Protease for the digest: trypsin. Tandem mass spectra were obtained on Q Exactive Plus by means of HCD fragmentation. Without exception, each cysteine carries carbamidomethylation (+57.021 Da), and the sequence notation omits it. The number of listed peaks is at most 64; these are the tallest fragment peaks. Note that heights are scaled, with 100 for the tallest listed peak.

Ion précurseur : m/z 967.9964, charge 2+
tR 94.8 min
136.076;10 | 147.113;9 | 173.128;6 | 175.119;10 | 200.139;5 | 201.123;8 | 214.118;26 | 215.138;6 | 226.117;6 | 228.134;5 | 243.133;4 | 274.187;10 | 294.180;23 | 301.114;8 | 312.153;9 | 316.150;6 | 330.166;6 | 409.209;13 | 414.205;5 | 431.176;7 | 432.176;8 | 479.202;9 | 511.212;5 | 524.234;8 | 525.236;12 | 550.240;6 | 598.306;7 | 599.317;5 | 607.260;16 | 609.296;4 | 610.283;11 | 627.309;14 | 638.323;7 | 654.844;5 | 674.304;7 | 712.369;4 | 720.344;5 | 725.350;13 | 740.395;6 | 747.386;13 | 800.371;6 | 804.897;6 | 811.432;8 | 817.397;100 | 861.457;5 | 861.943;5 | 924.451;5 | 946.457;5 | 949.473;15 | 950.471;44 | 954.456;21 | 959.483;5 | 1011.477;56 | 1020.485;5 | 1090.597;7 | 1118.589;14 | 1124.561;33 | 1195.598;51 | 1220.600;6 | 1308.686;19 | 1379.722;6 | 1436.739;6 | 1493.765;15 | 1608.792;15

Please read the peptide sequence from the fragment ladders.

Taking the precursor at m/z 967.9964 with its charge of 2+, we get a neutral mass of 1933.978 Da.

y fragments, read from the C-terminus, starting with one water and one proton (19.018):
y1 175.119: +156.101 = R
y 479.202: +304.083 = a gap, not read here
y 550.240: +71.038 = A
y 607.260: +57.020 = G
y 720.344: +113.084 = L/I
y 817.397: +97.053 = P
y 954.456: +137.059 = H
y 1011.477: +57.021 = G
y 1124.561: +113.084 = L/I
y 1195.598: +71.037 = A
y 1308.686: +113.088 = L/I
y 1379.722: +71.036 = A
y 1436.739: +57.017 = G
y 1493.765: +57.026 = G
y 1608.792: +115.027 = D
What is left from the last y ion to MH+: 326.19 = a gap, not read here

Beginning at a proton (1.007), read the b ions from the N-terminus:
b2 214.118: +213.111 = a gap that may be G + R, or N + V (this step gives no order)
b 627.309: +413.191 = a gap, not read here
b 740.395: +113.086 = L/I
b 811.432: +71.037 = A
b 1118.589: +307.157 = a gap, not read here

From b 214.118, y 1608.792 and the neutral mass: 113.08 = L/I

These singly charged ions give only part of the sequence: [gap 213.111]LDGGALALGHPLGA[gap 304.083]R. Any L could be I.

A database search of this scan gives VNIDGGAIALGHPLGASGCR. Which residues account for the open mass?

Gap 213.111 -> VN (213.111)
Gap 304.083 -> SGC[Carbamidomethyl] (304.084)
Calculated mass 1933.979 Da; observed 1933.978 Da.

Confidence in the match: 99%
Fragment ions: {"y8": 817.397, "y10": 1011.477, "y12": 1195.598, "y11": 1124.561, "b2": 214.118, "y9": 954.456, "y13": 1308.686, "y6": 607.260, "y17": 1608.792, "y16": 1493.765, "b7": 627.309, "b12": 1118.589, "y16^2+": 747.386, "b7-NH3": 610.283, "y1": 175.119, "y4": 479.202, "int DGGA": 301.114, "b9": 811.432, "a12": 1090.597, "y12^2+": 598.306, "y15": 1436.739, "y17^2+": 804.897, "b8": 740.395, "y14": 1379.722, "y8-NH3": 800.371, "y5": 550.240, "b13-H2O^2+": 599.317, "int NI": 228.134, "y7": 720.344, "int NI-CO": 200.139, "parent-NH3^2+": 959.483, "y13^2+": 654.844, "b7-H2O": 609.296}